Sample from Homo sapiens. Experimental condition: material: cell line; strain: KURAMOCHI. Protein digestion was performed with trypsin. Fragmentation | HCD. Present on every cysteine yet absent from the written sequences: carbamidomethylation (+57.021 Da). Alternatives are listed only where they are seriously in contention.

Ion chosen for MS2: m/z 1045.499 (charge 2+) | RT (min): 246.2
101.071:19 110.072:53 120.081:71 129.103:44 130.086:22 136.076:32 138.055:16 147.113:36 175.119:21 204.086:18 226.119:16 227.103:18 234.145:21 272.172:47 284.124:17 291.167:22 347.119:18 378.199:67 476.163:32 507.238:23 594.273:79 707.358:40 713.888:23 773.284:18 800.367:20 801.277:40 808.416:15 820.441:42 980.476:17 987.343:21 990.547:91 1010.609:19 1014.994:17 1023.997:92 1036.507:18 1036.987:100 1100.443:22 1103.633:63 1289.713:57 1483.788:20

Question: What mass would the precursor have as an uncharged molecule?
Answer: Evaluating 2 × (m/z − 1.00728) gives 2088.983 Da.

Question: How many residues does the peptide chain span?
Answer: 19 residues.

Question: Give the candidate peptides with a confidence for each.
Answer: [Carbamyl]-SSEEMGHWLGLLLSESGSK - 0.99

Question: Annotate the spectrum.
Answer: 147.113 is y1, 234.145 is y2, 291.167 is y3, 378.199 is y4, 507.238 is y5, 594.273 is y6, 707.358 is y7, 820.441 is y8, 990.547 is y10, 1103.633 is y11, 1289.713 is y12, 713.888 is y13²⁺, 1483.788 is y14, 980.476 is y18²⁺, 347.119 is b3, 476.163 is b4, 801.277 is b7, 1100.443 is b9, 129.103 is y1-H2O, 130.086 is y1-NH3, 773.284 is a7, 1036.987 is precursor-NH3²⁺, 110.072 is imm. H

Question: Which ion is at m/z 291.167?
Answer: m/z: 291.167 | Ion: y3 | Description: the last 3 residues (GSK), charge 1+

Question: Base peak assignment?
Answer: m/z 1036.987, ion precursor-NH3²⁺, the whole peptide after loss of ammonia.

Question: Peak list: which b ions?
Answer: b3, b4, b7 and b9.

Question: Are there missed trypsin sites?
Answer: No, none.